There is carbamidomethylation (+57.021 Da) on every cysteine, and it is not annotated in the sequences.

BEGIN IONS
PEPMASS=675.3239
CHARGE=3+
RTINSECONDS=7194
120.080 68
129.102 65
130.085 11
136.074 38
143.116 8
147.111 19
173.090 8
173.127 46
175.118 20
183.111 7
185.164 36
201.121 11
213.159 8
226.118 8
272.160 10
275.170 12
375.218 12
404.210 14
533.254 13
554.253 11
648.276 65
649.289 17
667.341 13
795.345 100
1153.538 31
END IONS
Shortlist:
1. KPSQADM(ox)LHSKHDEEQK - highly likely
Intensity explained: 31%
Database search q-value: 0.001
Protein: Ermin (ERMN, Q8TAM6)
Protein's organism: Homo sapiens
Precursor neutral mass: 2022.950 Da
Peak labels: 129.102 (y1-18); 648.276 (y5); 147.111 (y1); 404.210 (y3); 533.254 (y4); 275.170 (y2); 130.085 (y1-17)

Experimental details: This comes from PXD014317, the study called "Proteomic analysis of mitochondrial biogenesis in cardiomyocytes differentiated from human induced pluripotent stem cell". The study's record names Homo sapiens and Mus musculus. Sample conditions: material: iPSC-derived cardiomyocytes; time: day 12 of differentiation; extract: mitochondria-enriched protein extract. Digestion of the proteins employed trypsin. The data come from Q Exactive.